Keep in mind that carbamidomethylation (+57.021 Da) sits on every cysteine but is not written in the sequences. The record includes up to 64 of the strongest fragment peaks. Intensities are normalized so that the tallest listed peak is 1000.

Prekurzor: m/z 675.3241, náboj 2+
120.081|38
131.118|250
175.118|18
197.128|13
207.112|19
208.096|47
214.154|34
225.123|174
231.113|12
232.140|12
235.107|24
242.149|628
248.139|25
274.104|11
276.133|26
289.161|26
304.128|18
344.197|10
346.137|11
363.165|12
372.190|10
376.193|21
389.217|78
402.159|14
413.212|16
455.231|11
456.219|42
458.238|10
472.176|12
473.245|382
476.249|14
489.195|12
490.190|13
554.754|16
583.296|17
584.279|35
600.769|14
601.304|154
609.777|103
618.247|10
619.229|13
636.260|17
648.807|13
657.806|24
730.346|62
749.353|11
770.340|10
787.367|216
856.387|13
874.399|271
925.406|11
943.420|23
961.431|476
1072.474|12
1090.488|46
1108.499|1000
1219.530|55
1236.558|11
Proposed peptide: LQFSSGEQPSGGR (99%)
Modified residues: none
Chemical formula: C56H88N18O21
Monoisotopic mass: 1348.6371 Da
Backbone bonds with an ion: 12 of 12
Labelled peaks: 120.081 is imm(F) | 175.118 is y1 | 207.112 is int FS-CO | 214.154 is a2 | 225.123 is b2-NH3 | 232.140 is y2 | 235.107 is int FS | 242.149 is b2 | 248.139 is int QF-CO | 274.104 is int SGE | 276.133 is int QF | 289.161 is y3 | 363.165 is int QFS | 372.190 is b3-NH3 | 376.193 is y4 | 389.217 is b3 | 402.159 is int SGEQ | 455.231 is y5-H2O | 456.219 is y5-NH3 | 458.238 is b4-H2O | 473.245 is y5 | 476.249 is b4 | 554.754 is y11^2 | 583.296 is y6-H2O | 584.279 is y6-NH3 | 601.304 is y6 | 609.777 is y12-H2O^2 | 730.346 is y7 | 770.340 is y8-NH3 | 787.367 is y8 | 856.387 is y9-H2O | 874.399 is y9 | 943.420 is y10-H2O | 961.431 is y10 | 1090.488 is y11-H2O | 1108.499 is y11 | 1219.530 is y12-NH3 | 1236.558 is y12

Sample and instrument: Sample details: run type: standard. Fragmentation was done with HCD. The peptides are synthetic standards.